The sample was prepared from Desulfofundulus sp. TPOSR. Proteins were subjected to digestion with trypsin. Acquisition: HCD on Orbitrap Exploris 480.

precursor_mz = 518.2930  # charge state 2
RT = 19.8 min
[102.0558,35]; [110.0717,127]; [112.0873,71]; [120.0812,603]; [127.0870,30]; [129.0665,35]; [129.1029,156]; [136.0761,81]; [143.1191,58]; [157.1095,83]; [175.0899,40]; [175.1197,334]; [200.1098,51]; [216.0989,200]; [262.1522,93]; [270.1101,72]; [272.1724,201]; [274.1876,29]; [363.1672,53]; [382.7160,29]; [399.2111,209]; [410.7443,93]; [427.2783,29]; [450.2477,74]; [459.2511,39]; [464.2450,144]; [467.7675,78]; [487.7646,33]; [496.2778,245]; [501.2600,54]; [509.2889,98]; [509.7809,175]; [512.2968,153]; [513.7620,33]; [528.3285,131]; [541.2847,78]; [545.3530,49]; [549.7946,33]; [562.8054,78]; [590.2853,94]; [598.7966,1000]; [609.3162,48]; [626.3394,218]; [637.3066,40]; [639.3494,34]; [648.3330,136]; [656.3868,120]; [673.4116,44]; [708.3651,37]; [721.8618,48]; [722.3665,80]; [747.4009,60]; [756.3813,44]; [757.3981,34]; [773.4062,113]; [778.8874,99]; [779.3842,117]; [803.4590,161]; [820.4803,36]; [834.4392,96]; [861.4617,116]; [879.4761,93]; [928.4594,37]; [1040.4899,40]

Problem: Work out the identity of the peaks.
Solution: 175.1197 = y_1 +R, 545.3530 = y_4 +TIR, 673.4116 = y_5 +Q, 820.4803 = y_6 +F, 410.7443 = y_6^2+, 467.7675 = y_7^2+ +N, 216.0989 = b_2 +TN, 363.1672 = b_3 +F, 861.4617 = b_7, 157.1095 = y_1-18, 427.2783 = y_3-17, 528.3285 = y_4-17, 656.3868 = y_5-17, 803.4590 = y_6-17, 459.2511 = y_7-17^2+, 509.2889 = prec-18^2+, 509.7809 = prec-17^2+, 112.0873 = immonium R-17, 120.0812 = immonium F

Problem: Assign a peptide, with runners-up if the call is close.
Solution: TNFQTIRR - 0.99

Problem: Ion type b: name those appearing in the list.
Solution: b2, b3 and b7.

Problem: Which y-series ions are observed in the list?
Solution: y1, y4, y5, y6 and y7.